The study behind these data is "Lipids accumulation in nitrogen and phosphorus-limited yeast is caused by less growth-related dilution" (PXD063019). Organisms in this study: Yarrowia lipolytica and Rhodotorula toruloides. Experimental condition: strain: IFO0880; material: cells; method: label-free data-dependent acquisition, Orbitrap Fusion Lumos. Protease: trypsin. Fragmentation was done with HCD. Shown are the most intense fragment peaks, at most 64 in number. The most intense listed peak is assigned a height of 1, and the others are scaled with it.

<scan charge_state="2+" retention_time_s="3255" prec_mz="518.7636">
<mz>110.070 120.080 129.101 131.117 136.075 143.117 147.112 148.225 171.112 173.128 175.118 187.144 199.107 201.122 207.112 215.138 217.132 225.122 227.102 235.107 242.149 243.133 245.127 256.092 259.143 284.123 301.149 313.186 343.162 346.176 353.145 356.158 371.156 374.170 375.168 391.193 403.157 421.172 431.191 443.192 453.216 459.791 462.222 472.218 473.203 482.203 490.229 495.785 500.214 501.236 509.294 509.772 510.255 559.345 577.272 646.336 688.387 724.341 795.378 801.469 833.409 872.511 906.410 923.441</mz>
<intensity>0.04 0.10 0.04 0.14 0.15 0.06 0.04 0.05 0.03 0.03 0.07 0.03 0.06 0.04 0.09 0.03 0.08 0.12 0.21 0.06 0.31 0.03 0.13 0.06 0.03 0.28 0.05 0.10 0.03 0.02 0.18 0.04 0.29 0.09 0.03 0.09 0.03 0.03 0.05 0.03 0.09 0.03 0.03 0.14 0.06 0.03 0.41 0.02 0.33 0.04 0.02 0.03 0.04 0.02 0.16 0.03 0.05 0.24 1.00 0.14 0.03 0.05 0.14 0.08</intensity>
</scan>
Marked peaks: y(6) 795.38 | b(2) 242.15 | y(5) 724.34 | y(4) 577.27 | y(7)-NH3 906.41 | b(2)-NH3 225.12 | b(3) 313.19 | F immonium 120.08 | y(3)-NH3 374.17 | y(3) 391.19 | y(7)-H2O^2 453.22 | y(7) 923.44 | y(1) 175.12 | precursor-NH3^2 510.26 | b(5) 646.34 | y(7)^2 462.22
Likeliest peptide: LQAFWSER (99%)
PTMs: none
Calculated monoisotopic mass: 1035.5138 Da
Share of listed intensity explained: 41%
Precursor neutral mass: 1035.513 Da